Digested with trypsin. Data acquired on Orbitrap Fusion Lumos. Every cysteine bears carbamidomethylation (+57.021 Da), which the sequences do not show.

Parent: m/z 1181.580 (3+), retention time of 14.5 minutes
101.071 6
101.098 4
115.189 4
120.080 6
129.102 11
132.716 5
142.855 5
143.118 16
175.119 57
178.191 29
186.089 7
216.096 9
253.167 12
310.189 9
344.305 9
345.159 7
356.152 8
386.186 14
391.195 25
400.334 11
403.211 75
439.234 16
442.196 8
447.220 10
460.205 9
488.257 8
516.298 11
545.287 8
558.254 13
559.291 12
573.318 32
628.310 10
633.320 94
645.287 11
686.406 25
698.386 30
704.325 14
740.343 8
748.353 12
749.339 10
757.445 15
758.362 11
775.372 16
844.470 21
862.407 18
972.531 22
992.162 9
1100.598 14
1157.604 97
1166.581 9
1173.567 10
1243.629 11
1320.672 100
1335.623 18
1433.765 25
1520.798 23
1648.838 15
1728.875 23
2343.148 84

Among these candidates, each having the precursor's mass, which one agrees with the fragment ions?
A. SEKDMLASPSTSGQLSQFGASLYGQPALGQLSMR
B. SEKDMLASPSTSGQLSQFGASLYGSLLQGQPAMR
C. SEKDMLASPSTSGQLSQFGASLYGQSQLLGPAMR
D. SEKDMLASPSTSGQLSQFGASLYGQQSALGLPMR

D, that is, SEKDMLASPSTSGQLSQFGASLYGQQSALGLPMR.

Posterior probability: 99%
Fragment ions: 175.119 = y1; 403.211 = y3; 516.298 = y4; 573.318 = y5; 686.406 = y6; 757.445 = y7; 844.470 = y8; 972.531 = y9; 1100.598 = y10; 1157.604 = y11; 1320.672 = y12; 1433.765 = y13; 1520.798 = y14; 1648.838 = y16; 460.205 = b4; 704.325 = b6; 775.372 = b7; 862.407 = b8; 386.186 = y3-NH3; 442.196 = b4-H2O; 758.362 = b15-NH3²⁺; 186.089 = int. GQ; 216.096 = int. SQ; 488.257 = int. KDML; 558.254 = int. PSTSGQ; 101.071 = immonium Q; 120.080 = immonium F